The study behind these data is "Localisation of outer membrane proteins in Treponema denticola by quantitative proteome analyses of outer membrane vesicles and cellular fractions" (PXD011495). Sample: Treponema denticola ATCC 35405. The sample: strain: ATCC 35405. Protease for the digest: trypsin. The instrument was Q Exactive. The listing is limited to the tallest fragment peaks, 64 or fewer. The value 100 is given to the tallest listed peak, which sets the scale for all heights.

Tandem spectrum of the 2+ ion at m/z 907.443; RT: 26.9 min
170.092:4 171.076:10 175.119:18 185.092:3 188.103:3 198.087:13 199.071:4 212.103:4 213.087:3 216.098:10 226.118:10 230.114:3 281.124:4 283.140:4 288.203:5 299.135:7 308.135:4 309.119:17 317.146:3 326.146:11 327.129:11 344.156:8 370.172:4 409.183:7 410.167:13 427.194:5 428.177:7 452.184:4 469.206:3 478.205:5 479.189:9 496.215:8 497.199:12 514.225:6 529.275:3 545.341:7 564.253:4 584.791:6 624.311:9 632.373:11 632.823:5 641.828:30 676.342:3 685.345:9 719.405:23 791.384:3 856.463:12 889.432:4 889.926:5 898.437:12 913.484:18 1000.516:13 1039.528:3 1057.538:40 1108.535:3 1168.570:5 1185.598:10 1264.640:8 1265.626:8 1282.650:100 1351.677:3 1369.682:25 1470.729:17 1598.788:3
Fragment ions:
mz,ion
175.119,y1 +R
288.203,y2 +L
545.341,y5 +GSI
632.373,y6 +S
719.405,y7 +S
856.463,y8 +H
913.484,y9 +G
1000.516,y10 +S
1057.538,y11 +G
529.275,y11 2+
1185.598,y12 +Q
1282.650,y13 +P
641.828,y13 2+
1369.682,y14 +S
685.345,y14 2+
1470.729,y15 +T
1598.788,y16 +Q
216.098,b2 +QS
344.156,b3 +Q
1039.528,y11-H2O
1168.570,y12-NH3
584.791,y12-NH3 2+
1264.640,y13-H2O
1265.626,y13-NH3
632.823,y13-H2O 2+
1351.677,y14-H2O
676.342,y14-H2O 2+
791.384,y16-NH3 2+
198.087,b2-H2O
199.071,b2-NH3
326.146,b3-H2O
327.129,b3-NH3
427.194,b4-H2O
428.177,b4-NH3
514.225,b5-H2O
188.103,a2
898.437,p-H2O 2+
185.092,int SP
212.103,int QT-H2O
226.118,int PQ
230.114,int QT
283.140,int PQG
299.135,int SQT-H2O
317.146,int SQT
370.172,int SPQG
564.253,int PQGSGH
Putative peptide: QSQTSPQGSGHSSGSILR
Estimated probability: 0.99
Modifications: none; Formula: C72H120N26O29; Explained intensity: 81%; Protein's organism: Treponema denticola; Residues whose order the peaks leave open: Q1-S2, G14-I16